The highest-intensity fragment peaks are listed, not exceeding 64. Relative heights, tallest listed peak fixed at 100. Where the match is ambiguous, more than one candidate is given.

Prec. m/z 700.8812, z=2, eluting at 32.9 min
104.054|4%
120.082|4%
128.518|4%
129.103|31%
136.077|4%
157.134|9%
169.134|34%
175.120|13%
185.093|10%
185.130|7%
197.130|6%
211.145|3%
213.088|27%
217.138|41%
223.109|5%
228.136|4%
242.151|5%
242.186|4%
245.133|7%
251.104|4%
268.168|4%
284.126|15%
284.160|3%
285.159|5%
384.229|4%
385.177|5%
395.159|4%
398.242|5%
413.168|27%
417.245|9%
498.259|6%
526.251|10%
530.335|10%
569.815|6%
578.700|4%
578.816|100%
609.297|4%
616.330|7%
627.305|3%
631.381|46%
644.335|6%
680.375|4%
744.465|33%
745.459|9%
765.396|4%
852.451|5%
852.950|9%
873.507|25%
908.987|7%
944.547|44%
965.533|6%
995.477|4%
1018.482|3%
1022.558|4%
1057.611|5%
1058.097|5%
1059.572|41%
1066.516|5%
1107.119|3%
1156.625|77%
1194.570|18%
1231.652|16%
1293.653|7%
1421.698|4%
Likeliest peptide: LMPDAEITIIER
Confidence in the match: 0.99
Modified residues: none
Elemental formula: C61H105N15O20S
Monoisotopic mass: 1399.7381 Da
Share of listed intensity explained: 65%
Backbone bonds with an ion: 10 of 11
Precursor neutral mass: 1399.748 Da
Labelled peaks:
104.054|4% = Imm-M
120.082|4% = unassigned
128.518|4% = unassigned
129.103|31% = unassigned
136.077|4% = unassigned
157.134|9% = unassigned
169.134|34% = unassigned
175.120|13% = y1
185.093|10% = internal-PD-CO
185.130|7% = unassigned
197.130|6% = unassigned
211.145|3% = unassigned
213.088|27% = internal-PD
217.138|41% = a2
223.109|5% = unassigned
228.136|4% = unassigned
242.151|5% = unassigned
242.186|4% = unassigned
245.133|7% = b2
251.104|4% = unassigned
268.168|4% = unassigned
284.126|15% = internal-PDA
284.160|3% = unassigned
285.159|5% = unassigned
384.229|4% = unassigned
385.177|5% = unassigned
395.159|4% = unassigned
398.242|5% = unassigned
413.168|27% = internal-PDAE
417.245|9% = y3
498.259|6% = unassigned
526.251|10% = internal-PDAEI
530.335|10% = y4
569.815|6% = y10-H2O^2+
578.700|4% = unassigned
578.816|100% = y10^2+
609.297|4% = unassigned
616.330|7% = unassigned
627.305|3% = internal-PDAEIT
631.381|46% = y5
644.335|6% = y11^2+
680.375|4% = unassigned
744.465|33% = y6
745.459|9% = unassigned
765.396|4% = unassigned
852.451|5% = unassigned
852.950|9% = unassigned
873.507|25% = y7
908.987|7% = unassigned
944.547|44% = y8
965.533|6% = unassigned
995.477|4% = unassigned
1018.482|3% = unassigned
1022.558|4% = unassigned
1057.611|5% = unassigned
1058.097|5% = unassigned
1059.572|41% = y9
1066.516|5% = unassigned
1107.119|3% = unassigned
1156.625|77% = y10
1194.570|18% = unassigned
1231.652|16% = unassigned
1293.653|7% = unassigned
1421.698|4% = unassigned
Probably co-isolated: LAGGVAVIQVGAATETEMKEK, charge 3, m/z 701.38; its peaks: b2 185.130; b3 242.151; b5 398.242; y8 995.477; y9 1066.516; y11 1194.570; y13 1421.698

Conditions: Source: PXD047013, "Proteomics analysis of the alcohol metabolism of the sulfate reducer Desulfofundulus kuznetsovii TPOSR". The analysed material came from Desulfofundulus sp. TPOSR. Sample details: strain: TPOSR (DSM 110707); genome: GCF_011393055.1; material: cells; treatment: lactate (20 mM) as electron donor; time: mid-exponential phase. Proteins were subjected to digestion with trypsin. Note that the data were acquired on Orbitrap Exploris 480 with HCD fragmentation.